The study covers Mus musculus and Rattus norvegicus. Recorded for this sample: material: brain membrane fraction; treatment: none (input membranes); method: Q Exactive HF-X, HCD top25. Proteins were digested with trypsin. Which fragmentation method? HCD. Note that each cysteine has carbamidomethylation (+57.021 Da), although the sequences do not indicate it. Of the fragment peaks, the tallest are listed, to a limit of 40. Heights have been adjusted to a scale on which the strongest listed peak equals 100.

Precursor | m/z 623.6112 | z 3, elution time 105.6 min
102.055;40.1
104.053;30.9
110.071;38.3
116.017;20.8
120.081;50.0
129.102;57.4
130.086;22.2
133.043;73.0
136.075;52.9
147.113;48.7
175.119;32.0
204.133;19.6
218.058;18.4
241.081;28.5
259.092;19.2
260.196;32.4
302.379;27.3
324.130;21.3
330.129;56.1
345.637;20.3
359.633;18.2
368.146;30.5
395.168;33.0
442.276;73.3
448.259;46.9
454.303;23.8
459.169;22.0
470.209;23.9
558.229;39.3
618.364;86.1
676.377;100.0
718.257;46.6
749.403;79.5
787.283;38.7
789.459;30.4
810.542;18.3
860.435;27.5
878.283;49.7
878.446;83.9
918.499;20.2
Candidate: ADHAYCCIEMGLGMIK (confident, 99%)
Chemical formula: C78H125N21O24S4 | Mass error: +1.5 ppm | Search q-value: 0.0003 | Precursor neutral mass: 1867.812 Da | Stretches of unproven order: A1-H3, G11-L12, G13-M14
Labelled peaks: imm(E) (102.06), imm(M) (104.05), imm(H) (110.07), y1-H2O (129.10), y1-NH3 (130.09), imm(C(cam)) (133.04), imm(Y) (136.08), y1 (147.11), y2 (260.20), b3 (324.13), b6++ (359.63), b4 (395.17), y4 (448.26), b5 (558.23), y6 (618.36), b6 (718.26), y7 (749.40), y8-H2O (860.44), b7 (878.28), y8 (878.45)